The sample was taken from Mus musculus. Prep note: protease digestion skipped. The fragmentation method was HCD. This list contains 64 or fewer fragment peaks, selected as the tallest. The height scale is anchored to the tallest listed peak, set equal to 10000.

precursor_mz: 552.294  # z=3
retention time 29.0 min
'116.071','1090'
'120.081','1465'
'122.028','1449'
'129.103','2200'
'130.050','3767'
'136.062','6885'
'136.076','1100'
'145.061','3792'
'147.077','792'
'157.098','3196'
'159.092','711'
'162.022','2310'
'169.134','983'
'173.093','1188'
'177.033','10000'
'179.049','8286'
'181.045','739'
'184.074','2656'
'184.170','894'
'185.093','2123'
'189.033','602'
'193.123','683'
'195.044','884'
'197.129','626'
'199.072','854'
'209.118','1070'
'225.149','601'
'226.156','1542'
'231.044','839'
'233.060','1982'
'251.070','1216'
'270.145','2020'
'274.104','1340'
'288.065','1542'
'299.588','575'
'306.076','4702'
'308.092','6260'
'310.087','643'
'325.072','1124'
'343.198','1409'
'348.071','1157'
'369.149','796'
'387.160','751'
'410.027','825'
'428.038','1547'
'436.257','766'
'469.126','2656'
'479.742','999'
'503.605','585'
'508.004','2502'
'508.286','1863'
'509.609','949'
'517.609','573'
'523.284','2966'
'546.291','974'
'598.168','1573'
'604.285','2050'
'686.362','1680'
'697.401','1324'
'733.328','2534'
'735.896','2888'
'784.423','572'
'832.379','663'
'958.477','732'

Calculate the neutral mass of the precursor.
The calculation (m/z − 1.00728) × 3 returns 1653.860 Da.

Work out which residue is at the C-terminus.
That is glutamine (Q).

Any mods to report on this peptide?
Negative.

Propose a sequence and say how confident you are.
SPVGRVTPKEWRDQ
Probability correct: 0.99

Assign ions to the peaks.
y1 147.077, y4 604.285, y5 733.328, y7 958.477, y7^2 479.742, y11^2 686.362, y12^2 735.896, y13^2 784.423, y13^3 523.284, b2 185.093, b7 697.401, y1-NH3 130.050, a2 157.098, p-H2O^3 546.291, W immonium 159.092